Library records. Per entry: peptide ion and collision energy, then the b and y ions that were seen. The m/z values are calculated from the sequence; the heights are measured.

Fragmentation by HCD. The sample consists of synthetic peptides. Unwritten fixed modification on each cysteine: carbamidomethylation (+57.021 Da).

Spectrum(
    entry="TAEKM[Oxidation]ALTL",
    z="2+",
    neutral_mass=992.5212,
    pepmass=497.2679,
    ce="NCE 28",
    mz=np.array([233.150, 761.386, 648.302, 132.102, 173.092, 431.721, 821.444, 862.434, 324.655, 381.197, 692.401, 302.135, 577.265, 892.481, 430.230, 446.744, 346.234, 564.306]),
    i=np.array([100, 71, 49, 42, 42, 36, 29, 28, 13, 13, 10, 6, 5, 5, 4, 3, 2, 1]),
    ann=["y2", "b7", "b6", "y1", "b2", "b8(2+)", "y7", "b8", "b6(2+)", "b7(2+)", "y6", "b3", "b5", "y8", "b4", "y8(2+)", "y3", "y5"]
)

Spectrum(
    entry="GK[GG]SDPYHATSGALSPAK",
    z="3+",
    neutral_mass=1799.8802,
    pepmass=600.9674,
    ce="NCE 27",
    mz=np.array([751.368, 650.338, 831.457, 902.494, 300.167, 520.280, 315.203, 707.852, 730.409, 147.113, 450.204, 502.226, 643.377, 387.199, 762.342, 402.235, 485.723, 1039.553, 586.356, 643.792, 827.895, 218.150]),
    i=np.array([100, 52, 28, 25, 18, 17, 16, 14, 11, 10, 10, 10, 7, 6, 6, 5, 5, 5, 3, 3, 3, 2]),
    ann=["y15(2+)", "y13(2+)", "y9", "y10", "b2", "y11(2+)", "y3", "y14(2+)", "y8", "y1", "b7(2+)", "b4", "y7", "b3", "b6", "y4", "b8(2+)", "y11", "y6", "b12(2+)", "b16(2+)", "y2"]
)

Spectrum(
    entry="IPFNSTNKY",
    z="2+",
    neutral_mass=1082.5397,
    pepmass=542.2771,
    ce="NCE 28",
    mz=np.array([485.735, 970.463, 873.410, 726.342, 182.081, 211.144, 774.378, 310.176, 612.299, 902.473, 525.267, 358.213, 472.255, 660.335, 424.219, 437.209, 559.287]),
    i=np.array([100, 30, 21, 12, 7, 7, 5, 4, 4, 4, 3, 2, 2, 2, 1, 1, 1]),
    ann=["y8(2+)", "y8", "y7", "y6", "y1", "b2", "b7", "y2", "y5", "b8", "y4", "b3", "b4", "b6", "y3", "y7(2+)", "b5"]
)

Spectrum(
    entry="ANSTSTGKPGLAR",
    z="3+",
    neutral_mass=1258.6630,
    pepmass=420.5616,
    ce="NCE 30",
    mz=np.array([513.314, 443.759, 537.799, 186.087, 698.431, 257.161, 494.283, 400.243, 886.510, 416.262, 799.478, 175.119, 349.719, 594.820, 641.409, 273.119, 321.208, 246.156, 359.240]),
    i=np.array([100, 36, 28, 20, 20, 19, 14, 13, 11, 10, 9, 6, 5, 5, 5, 3, 3, 2, 2]),
    ann=["y5", "y9(2+)", "y11(2+)", "b2", "y7", "y5(2+)", "y10(2+)", "y8(2+)", "y9", "y4", "y8", "y1", "y7(2+)", "y12(2+)", "y6", "b3", "y6(2+)", "y2", "y3"]
)

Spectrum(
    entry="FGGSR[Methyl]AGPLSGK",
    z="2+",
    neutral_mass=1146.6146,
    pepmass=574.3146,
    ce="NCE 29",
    mz=np.array([857.463, 291.166, 944.495, 204.134, 1001.516, 500.780, 147.113, 472.270, 647.326, 472.751, 558.325, 1000.553, 205.097, 590.305]),
    i=np.array([100, 83, 80, 79, 63, 44, 39, 25, 19, 9, 7, 7, 6, 5]),
    ann=["b9", "y3", "b10", "y2", "b11", "y11(2+)", "y1", "y10(2+)", "b7", "b10(2+)", "y6", "y11", "b2", "b6"]
)

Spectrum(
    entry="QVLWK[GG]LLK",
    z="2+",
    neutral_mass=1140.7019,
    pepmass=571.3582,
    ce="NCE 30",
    mz=np.array([914.582, 801.498, 615.419, 147.113, 228.134, 373.281, 260.197, 457.795, 401.253, 341.218, 1013.651, 882.520, 995.604]),
    i=np.array([100, 82, 62, 44, 32, 26, 25, 22, 20, 7, 7, 3, 3]),
    ann=["y6", "y5", "y4", "y1", "b2", "y3", "y2", "y6(2+)", "y5(2+)", "b3", "y7", "b6", "b7"]
)

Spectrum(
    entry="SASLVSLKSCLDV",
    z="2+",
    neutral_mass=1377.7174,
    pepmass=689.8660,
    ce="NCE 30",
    mz=np.array([921.471, 1020.539, 246.108, 359.193, 233.113, 159.076, 721.355, 118.086, 834.439, 458.261, 1220.656, 1261.646, 1033.535]),
    i=np.array([100, 60, 50, 44, 41, 40, 33, 23, 22, 20, 12, 11, 9]),
    ann=["y8", "y9", "b3", "b4", "y2", "b2", "y6", "y1", "y7", "b5", "y11", "b12", "b10"]
)

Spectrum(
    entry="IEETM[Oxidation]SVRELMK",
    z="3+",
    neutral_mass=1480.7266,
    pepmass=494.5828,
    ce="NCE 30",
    mz=np.array([684.828, 620.307, 147.113, 243.134, 555.786, 278.153, 505.262, 862.482, 962.461, 1091.504, 1009.517, 431.744, 546.255]),
    i=np.array([100, 59, 35, 35, 19, 12, 8, 7, 6, 6, 3, 2, 2]),
    ann=["y11(2+)", "y10(2+)", "y1", "b2", "y9(2+)", "y2", "y8(2+)", "y7", "b8", "b9", "y8", "y7(2+)", "b9(2+)"]
)

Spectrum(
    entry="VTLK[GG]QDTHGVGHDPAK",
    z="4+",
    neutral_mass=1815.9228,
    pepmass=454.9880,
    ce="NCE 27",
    mz=np.array([315.203, 573.292, 539.609, 147.113, 752.369, 201.123, 631.300, 501.915, 509.757, 567.289, 450.743, 624.310, 501.583, 780.400, 340.174, 218.150]),
    i=np.array([100, 54, 51, 39, 33, 29, 25, 21, 21, 21, 19, 19, 17, 16, 13, 11]),
    ann=["y3", "y15(3+)", "y14(3+)", "y1", "y13(2+)", "b2", "y12(2+)", "y13(3+)", "y10(2+)", "y5", "b7(2+)", "y6", "b13(3+)", "y8", "y10(3+)", "y2"]
)

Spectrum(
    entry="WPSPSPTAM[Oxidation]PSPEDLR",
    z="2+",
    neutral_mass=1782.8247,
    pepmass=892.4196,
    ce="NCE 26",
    mz=np.array([288.203, 750.854, 799.380, 707.338, 813.410, 371.171, 615.295, 1413.668, 1496.636, 1229.583, 284.139, 555.256, 960.445, 629.325, 1500.700, 971.429, 175.119, 1316.615, 658.811, 824.394, 1031.483, 1155.514, 403.230, 716.357, 753.357]),
    i=np.array([100, 58, 57, 52, 51, 46, 29, 29, 26, 25, 17, 16, 16, 15, 13, 12, 11, 9, 7, 7, 6, 4, 3, 2, 2]),
    ann=["y2", "y14(2+)", "y15(2+)", "y13(2+)", "y7", "b3", "y11(2+)", "y13", "b14", "y11", "b2", "b5", "y8", "y5", "y14", "b9", "y1", "y12", "y12(2+)", "b8", "y9", "b11", "y3", "y6", "b7"]
)

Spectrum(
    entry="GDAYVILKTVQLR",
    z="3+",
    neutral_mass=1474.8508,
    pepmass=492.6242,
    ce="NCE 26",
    mz=np.array([535.358, 652.408, 616.890, 485.824, 173.056, 616.378, 429.282, 244.093, 372.740, 744.473, 416.262, 857.557, 515.330, 407.156, 506.225, 970.641, 175.119, 288.203, 619.309, 709.922]),
    i=np.array([100, 89, 67, 53, 23, 23, 18, 16, 11, 11, 8, 8, 6, 5, 3, 3, 2, 1, 1, 1]),
    ann=["y9(2+)", "y11(2+)", "y10(2+)", "y8(2+)", "b2", "y5", "y7(2+)", "b3", "y6(2+)", "y6", "y3", "y7", "y4", "b4", "b5", "y8", "y1", "y2", "b6", "y12(2+)"]
)

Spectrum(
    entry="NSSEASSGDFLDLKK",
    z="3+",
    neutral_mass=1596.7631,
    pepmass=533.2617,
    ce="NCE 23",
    mz=np.array([698.851, 590.814, 655.335, 742.367, 202.082, 555.295, 511.779, 503.319, 382.239, 616.403, 763.471, 388.292, 935.520, 147.113, 468.263, 1022.552, 1109.584, 275.208, 289.114, 418.157, 878.498, 1180.621, 439.753, 835.306]),
    i=np.array([100, 41, 33, 32, 29, 23, 8, 6, 5, 5, 5, 4, 4, 3, 3, 3, 3, 2, 2, 2, 2, 2, 1, 1]),
    ann=["y13(2+)", "y11(2+)", "y12(2+)", "y14(2+)", "b2", "y10(2+)", "y9(2+)", "y4", "y6(2+)", "y5", "y6", "y3", "y8", "y1", "y8(2+)", "y9", "y10", "y2", "b3", "b4", "y7", "y11", "y7(2+)", "b9"]
)